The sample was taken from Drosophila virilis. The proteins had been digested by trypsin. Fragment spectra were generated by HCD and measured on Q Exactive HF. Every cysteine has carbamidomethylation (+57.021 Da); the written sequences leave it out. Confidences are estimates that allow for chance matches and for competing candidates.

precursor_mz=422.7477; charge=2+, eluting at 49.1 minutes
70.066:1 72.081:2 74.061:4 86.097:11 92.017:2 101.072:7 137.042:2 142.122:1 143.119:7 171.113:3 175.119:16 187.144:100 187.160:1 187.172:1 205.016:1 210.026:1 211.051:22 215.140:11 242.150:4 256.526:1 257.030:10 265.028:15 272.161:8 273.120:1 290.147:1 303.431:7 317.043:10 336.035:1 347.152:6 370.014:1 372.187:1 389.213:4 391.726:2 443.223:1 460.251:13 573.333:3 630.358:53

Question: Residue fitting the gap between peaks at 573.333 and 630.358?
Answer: The observed gap, 57.025, agrees with the residue mass of glycine (G), 57.021.

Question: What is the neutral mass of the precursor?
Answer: Neutral mass: 843.481 Da; formula: (m/z − 1.00728) × 2.

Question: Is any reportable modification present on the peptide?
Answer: None to report.

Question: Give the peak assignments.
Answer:
* 175.119 = y1 +R
* 290.147 = y2 +D
* 389.213 = y3 +V
* 460.251 = y4 +A
* 573.333 = y5 +I
* 630.358 = y6 +G
* 215.140 = b2 +TI
* 272.161 = b3 +G
* 273.120 = y2-NH3
* 372.187 = y3-NH3
* 443.223 = y4-NH3
* 74.061 = a1
* 187.144 = a2
* 143.119 = int IG-CO
* 171.113 = int IG
* 242.150 = int GIA
* 72.081 = immonium V
* 86.097 = immonium L/I

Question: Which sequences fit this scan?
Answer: {"TIGIAVDR": "confident"}

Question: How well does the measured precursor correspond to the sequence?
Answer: The m/z calculates to 422.7480, so the error is -0.7 ppm.

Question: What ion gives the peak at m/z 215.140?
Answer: Ion b2 is the peak at m/z 215.140: the first 2 residues (TI), charge 1+.

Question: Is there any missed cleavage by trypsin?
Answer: Zero missed sites.